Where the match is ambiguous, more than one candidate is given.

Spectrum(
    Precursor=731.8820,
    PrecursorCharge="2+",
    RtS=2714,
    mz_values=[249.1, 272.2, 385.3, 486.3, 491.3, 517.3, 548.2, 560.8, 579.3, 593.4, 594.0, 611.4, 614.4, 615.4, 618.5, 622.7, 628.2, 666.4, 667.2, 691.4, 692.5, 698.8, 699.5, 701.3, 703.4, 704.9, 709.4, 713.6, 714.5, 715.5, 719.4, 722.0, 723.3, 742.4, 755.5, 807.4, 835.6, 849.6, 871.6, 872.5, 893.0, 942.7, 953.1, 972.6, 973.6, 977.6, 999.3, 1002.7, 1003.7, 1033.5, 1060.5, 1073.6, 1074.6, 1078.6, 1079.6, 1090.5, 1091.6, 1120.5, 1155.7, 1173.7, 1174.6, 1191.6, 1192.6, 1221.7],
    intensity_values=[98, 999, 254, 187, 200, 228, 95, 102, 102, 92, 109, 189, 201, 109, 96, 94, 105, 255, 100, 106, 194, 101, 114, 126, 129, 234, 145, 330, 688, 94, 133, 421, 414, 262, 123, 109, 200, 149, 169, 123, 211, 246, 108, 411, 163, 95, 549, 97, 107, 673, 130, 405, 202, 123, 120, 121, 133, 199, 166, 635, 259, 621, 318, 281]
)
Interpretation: M(diox)LLTTEQQTIPR (prob. 0.70)
Fragment ions: a2 249.1, y2 272.2, y3 385.3, y4 486.3, b4 491.3, y10++ 594.0, y5 614.4, b6-H2O 703.4, precursor-H2O++ 723.3, y6 742.4, y7 871.6, y8 972.6, y8 isotope 973.6, b8 977.6, b9-H2O 1060.5, y9 1073.6, y9 isotope 1074.6, b9 1078.6, b10-H2O 1173.7, b10 1191.6, b10 isotope 1192.6

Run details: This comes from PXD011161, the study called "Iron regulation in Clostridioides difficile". The biological source of the sample is Clostridioides difficile 050-P50-2011. The study examines how Clostridioides difficile adapts to iron limitation and what role the ferric uptake regulator Fur plays, using transcriptomics, proteomics and metabolomics. Wild type and a fur mutant were grown in minimal medium with low (0.2 µM) or high (15 µM) iron and harvested in exponential phase. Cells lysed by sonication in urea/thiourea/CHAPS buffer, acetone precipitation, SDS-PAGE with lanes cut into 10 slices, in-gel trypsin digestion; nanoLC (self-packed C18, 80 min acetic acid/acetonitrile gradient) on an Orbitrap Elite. Cleaved with trypsin. Acquired on LTQ Orbitrap Elite with CID. The fragment scans are low resolution (about ±0.5 m/z).